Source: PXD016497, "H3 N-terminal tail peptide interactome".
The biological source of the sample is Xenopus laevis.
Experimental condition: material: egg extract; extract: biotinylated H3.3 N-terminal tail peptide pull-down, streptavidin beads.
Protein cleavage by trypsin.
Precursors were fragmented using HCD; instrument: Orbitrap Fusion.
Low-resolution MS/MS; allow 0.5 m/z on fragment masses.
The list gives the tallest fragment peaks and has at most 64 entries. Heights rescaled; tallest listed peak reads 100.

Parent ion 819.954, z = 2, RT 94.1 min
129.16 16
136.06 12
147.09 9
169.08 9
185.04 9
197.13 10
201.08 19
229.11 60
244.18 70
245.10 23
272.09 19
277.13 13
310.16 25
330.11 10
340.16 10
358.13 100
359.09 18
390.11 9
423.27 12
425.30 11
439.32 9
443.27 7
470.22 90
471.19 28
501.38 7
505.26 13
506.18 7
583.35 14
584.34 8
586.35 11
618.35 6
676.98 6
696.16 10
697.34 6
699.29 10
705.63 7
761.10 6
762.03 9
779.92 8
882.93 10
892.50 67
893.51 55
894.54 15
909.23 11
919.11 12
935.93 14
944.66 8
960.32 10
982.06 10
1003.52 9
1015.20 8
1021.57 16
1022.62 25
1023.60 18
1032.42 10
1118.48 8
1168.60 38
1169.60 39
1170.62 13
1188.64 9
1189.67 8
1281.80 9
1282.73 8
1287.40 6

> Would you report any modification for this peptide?
No, none to report.

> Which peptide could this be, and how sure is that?
1. LDEIFEPVLIPEPK (almost certain, 99%)

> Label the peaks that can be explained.
b3+ = 358.13; y4+ = 470.22; y2+ = 244.18; y8+ = 892.50; b2+ = 229.11; b10+ = 1169.60; y10+ = 1168.60; b4+ = 471.19; a2+ = 201.08; b3+ iso1 = 359.09; y9+ = 1021.57; y1-H2O+ = 129.16; y5+ = 583.35; b10+ iso1 = 1170.62; a3+ = 330.11; b3-H2O+ = 340.16; y1+ = 147.09; y9-H2O+ = 1003.52; y11+ = 1281.80; y11+ iso1 = 1282.73; a4+ = 443.27; b5+ = 618.35

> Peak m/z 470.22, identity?
Peak at m/z 470.22, assigned y4+: the last 4 residues (PEPK), charge 1+.

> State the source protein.
Cytoskeleton-associated protein 5-A (ckap5-a, Q9PT63), residues 1542 to 1555 (shared; other genes: 5).

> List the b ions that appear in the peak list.
b2, b3, b4, b5 and b10.